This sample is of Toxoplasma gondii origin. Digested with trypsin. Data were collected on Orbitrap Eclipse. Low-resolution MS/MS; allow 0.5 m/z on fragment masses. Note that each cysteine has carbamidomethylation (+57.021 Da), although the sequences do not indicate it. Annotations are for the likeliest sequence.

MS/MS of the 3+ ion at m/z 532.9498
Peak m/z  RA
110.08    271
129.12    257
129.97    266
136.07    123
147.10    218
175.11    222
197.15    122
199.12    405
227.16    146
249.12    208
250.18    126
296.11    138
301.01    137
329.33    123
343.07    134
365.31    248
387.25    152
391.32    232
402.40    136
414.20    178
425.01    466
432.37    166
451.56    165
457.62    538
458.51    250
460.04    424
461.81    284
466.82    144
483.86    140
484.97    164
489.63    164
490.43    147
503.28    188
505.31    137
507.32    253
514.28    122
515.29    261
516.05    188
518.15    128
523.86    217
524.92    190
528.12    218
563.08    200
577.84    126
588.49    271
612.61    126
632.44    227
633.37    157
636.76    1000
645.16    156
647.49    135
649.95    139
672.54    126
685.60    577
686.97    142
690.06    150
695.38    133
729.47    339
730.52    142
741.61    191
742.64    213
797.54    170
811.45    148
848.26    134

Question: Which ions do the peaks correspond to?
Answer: 175.11 (y1 +R) | 432.37 (y4 +AGE) | 503.28 (y5 +A) | 632.44 (y6 +E) | 729.47 (y7 +P) | 649.95 (y14 2+) | 685.60 (y15 2+ +A) | 797.54 (b9) | 647.49 (b15 2+) | 730.52 (y7 isotope)

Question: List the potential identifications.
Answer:
1) KVALAGAADAPEAAGER (near certain, 99%)

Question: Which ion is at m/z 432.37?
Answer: Peak m/z 432.37 -> y4: the last 4 residues (AGER), charge 1+.